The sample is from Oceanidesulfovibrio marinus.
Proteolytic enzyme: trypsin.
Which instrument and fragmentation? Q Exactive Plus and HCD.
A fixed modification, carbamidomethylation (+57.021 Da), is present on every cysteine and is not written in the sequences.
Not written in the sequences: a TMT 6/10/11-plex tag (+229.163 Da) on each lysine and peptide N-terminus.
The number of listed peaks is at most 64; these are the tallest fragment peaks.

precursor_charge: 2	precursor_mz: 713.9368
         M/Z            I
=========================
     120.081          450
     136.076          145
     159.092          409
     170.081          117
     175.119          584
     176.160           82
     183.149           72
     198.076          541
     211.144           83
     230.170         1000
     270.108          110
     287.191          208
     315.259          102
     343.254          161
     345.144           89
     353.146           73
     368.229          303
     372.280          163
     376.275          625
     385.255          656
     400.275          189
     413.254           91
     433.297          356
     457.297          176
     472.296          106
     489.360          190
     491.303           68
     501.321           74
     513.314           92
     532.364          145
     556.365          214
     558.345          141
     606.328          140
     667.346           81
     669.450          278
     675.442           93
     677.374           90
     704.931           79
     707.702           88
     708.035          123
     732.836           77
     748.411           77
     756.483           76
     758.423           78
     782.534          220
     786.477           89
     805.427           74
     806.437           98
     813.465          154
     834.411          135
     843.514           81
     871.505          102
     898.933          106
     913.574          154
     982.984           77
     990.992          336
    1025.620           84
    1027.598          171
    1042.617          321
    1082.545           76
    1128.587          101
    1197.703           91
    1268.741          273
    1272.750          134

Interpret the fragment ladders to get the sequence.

In neutral form, the 2+ precursor at m/z 713.9368 has a mass of 1425.859 Da.

Reading from the C-terminal end, the y series starts at water plus a proton (19.018):
y1 175.119: +156.101 = R
y3 385.255: +210.136 = a gap consistent with L/I + P
y(n) 758.423: +373.168 = a stretch that the mass alone does not identify
y(n) 871.505: +113.082 = L/I
y(n) 1027.598: +156.093 = a gap consistent with R, or G + V
Last y -> MH+ (whole peptide): 399.27 = a gap consistent with A + V, or G + L/I, after taking off the terminal +229.16

Beginning at a proton (1.007), read the b ions from the N-terminus:
b1 287.191: +286.184 = G with the terminal +229.16
b2 400.275: +113.084 = L/I
b3 457.297: +57.022 = G
b4 556.365: +99.068 = V
b5 669.450: +113.085 = L/I
b6 782.534: +113.084 = L/I
b7 913.574: +131.040 = M
b8 1042.617: +129.043 = E
Spacing between the final b ion and MH+ minus water: 366.24 = a stretch that the mass alone does not identify

These singly charged ions give only part of the sequence: GLGVLLME<gap 210.136>R. Each L may be isoleucine.

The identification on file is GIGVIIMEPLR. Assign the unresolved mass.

The gap of 210.136 is PL, calculated 210.137.
Total: 1425.858 Da calculated, 1425.859 Da from the precursor.

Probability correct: 99%
Peak labels: y1+ 175.12; y3+ 385.26; y6+ 758.42; y7+ 871.51; y9+ 1027.60; b1+ 287.19; b2+ 400.28; b3+ 457.30; b4+ 556.37; b5+ 669.45; b6+ 782.53; b7+ 913.57; b8+ 1042.62; y3-NH3+ 368.23; a2+ 372.28; parent-H2O++ 704.93; cleaved tag 230.17